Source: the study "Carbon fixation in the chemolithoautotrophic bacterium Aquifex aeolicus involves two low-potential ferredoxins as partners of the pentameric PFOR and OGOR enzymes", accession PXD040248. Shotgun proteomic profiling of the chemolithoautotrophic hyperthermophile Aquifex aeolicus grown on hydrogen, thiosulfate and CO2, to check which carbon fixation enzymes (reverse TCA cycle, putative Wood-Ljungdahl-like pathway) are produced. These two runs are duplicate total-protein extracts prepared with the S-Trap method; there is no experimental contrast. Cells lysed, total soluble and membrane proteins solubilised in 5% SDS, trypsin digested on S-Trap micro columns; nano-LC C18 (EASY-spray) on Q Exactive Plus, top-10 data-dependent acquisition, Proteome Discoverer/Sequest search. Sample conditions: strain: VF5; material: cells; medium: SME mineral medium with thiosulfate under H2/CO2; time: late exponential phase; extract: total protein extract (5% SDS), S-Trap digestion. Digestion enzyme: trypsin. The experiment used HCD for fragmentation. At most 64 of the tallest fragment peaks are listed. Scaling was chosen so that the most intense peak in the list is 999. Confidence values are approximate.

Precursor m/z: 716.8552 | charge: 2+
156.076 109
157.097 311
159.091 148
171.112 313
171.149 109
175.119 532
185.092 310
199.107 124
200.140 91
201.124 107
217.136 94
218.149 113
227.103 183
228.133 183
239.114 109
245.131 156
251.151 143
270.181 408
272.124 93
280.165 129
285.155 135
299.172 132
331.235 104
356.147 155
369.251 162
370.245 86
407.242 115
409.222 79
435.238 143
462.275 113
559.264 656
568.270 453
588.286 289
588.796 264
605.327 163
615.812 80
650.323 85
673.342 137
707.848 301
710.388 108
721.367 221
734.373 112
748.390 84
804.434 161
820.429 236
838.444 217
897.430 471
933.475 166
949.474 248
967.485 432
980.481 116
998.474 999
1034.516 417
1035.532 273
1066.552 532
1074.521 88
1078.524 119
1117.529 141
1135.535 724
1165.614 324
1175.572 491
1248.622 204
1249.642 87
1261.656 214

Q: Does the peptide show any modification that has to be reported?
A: No, there is none to report.

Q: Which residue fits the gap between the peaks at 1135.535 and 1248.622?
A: The spacing comes out at 113.087. That corresponds to leucine or isoleucine (L/I), residue mass 113.084.

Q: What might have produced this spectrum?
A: SPIHTYELWMR
Probability correct: 99%

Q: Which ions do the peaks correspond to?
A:
* 175.119 = y1
* 605.327 = y4
* 734.373 = y5
* 897.430 = y6
* 998.474 = y7
* 1135.535 = y8
* 568.270 = y8 2+
* 1248.622 = y9
* 673.342 = y10 2+
* 185.092 = b2
* 435.238 = b4
* 980.481 = y7-H2O
* 1117.529 = y8-H2O
* 559.264 = y8-H2O 2+
* 615.812 = y9-H2O 2+
* 280.165 = b3-H2O
* 157.097 = a2
* 270.181 = a3
* 407.242 = a4
* 707.848 = p-H2O 2+
* 239.114 = internal HT
* 251.151 = internal IH
* 159.091 = Imm-W